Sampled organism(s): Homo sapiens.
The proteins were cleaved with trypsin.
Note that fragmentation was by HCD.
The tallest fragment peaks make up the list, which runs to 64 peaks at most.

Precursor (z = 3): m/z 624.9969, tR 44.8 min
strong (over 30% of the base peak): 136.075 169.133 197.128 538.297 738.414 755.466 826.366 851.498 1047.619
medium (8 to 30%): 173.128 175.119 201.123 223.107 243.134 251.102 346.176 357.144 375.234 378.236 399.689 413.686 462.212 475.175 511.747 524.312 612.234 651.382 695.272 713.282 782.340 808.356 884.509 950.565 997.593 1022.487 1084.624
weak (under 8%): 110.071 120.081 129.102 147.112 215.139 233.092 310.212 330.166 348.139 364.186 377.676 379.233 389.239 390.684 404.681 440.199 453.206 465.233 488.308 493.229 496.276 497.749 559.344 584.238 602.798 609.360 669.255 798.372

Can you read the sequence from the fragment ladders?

Precursor neutral mass is 1871.969 Da (m/z 624.9969, charge state 3+).

For the y series, read from the C-terminus and start from water plus a proton (19.018):
y1 175.119: +156.101 = R
y3 375.234: +200.115 = a gap, perhaps L/I + S, or T + V
y4 538.297: +163.063 = Y
y5 651.382: +113.085 = L/I
y6 738.414: +87.032 = S
y7 851.498: +113.084 = L/I
y8 950.565: +99.067 = V
y9 1047.619: +97.054 = P
What remains between the final y ion and the whole peptide (MH+)? 825.36 = a stretch that the mass alone does not identify

b series (read from the N-terminus; start 1.007, a proton):
b 475.175: +474.168 = a stretch that the mass alone does not identify
b 612.234: +137.059 = H
b 713.282: +101.048 = T
b 826.366: +113.084 = L/I
b 1022.487: +196.121 = a gap, perhaps P + V

That gives <474.168>HTLPVLSLY<200.115>R; these steps do not settle the rest. I and L are not distinguished.

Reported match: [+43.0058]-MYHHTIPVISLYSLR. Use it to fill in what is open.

- [+43.0058]-MYH: calculated 474.169, observed 474.168
- SL: calculated 200.116, observed 200.115
Its calculated mass is 1871.972 Da, and the precursor gives 1871.969.

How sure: confident
Interpreted peaks: 110.071 = H immonium; 136.075 = Y immonium; 169.133 = internal-PV-CO; 173.128 = internal-IS-CO; 175.119 = y1; 197.128 = internal-PV; 201.123 = internal-IS; 215.139 = internal-TI; 223.107 = internal-YS-CO; 233.092 = internal-YS-H2O; 251.102 = internal-YS; 310.212 = internal-IPV; 346.176 = internal-SLY-H2O; 348.139 = b5-H2O(2+); 357.144 = b5(2+); 364.186 = internal-SLY; 375.234 = y3; 404.681 = b6-H2O(2+); 413.686 = b6(2+); 453.206 = b7-H2O(2+); 462.212 = b7(2+); 475.175 = b3; 511.747 = b8(2+); 524.312 = y9(2+); 538.297 = y4; 584.238 = a4; 602.798 = b10-H2O(2+); 612.234 = b4; 651.382 = y5; 695.272 = b5-H2O; 713.282 = b5; 738.414 = y6; 798.372 = a6; 808.356 = b6-H2O; 826.366 = b6; 851.498 = y7; 950.565 = y8; 1022.487 = b8; 1047.619 = y9